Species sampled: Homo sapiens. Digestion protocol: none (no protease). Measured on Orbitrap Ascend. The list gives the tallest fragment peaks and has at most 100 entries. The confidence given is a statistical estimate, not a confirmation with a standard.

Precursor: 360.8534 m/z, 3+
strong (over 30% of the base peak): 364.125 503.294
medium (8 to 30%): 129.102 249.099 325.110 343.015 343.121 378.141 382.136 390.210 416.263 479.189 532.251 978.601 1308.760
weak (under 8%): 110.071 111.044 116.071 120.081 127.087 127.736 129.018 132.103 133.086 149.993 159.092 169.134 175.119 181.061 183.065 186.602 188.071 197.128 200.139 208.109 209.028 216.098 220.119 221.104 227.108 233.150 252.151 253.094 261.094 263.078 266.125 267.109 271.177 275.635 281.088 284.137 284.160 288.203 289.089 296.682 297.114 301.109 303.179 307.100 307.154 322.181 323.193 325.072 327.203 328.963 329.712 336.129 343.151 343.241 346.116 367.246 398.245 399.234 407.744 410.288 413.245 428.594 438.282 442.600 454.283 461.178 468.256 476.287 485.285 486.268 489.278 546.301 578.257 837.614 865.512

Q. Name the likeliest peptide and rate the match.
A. EHDPVSQRL
Certainty: 99%

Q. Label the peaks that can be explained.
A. 132.103 y1 | 288.203 y2 | 416.263 y3 | 503.294 y4 | 252.151 y4++ | 267.109 b2 | 382.136 b3 | 479.189 b4 | 578.257 b5 | 271.177 y2-NH3 | 399.234 y3-NH3 | 485.285 y4-H2O | 486.268 y4-NH3 | 249.099 b2-H2O | 364.125 b3-H2O | 461.178 b4-H2O | 169.134 PV-CO internal | 197.128 PV internal | 216.098 SQ internal | 253.094 HD internal | 284.160 PVS internal | 110.071 immonium H

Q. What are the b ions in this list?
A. b2, b3, b4 and b5.

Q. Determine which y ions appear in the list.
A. y1, y2, y3 and y4.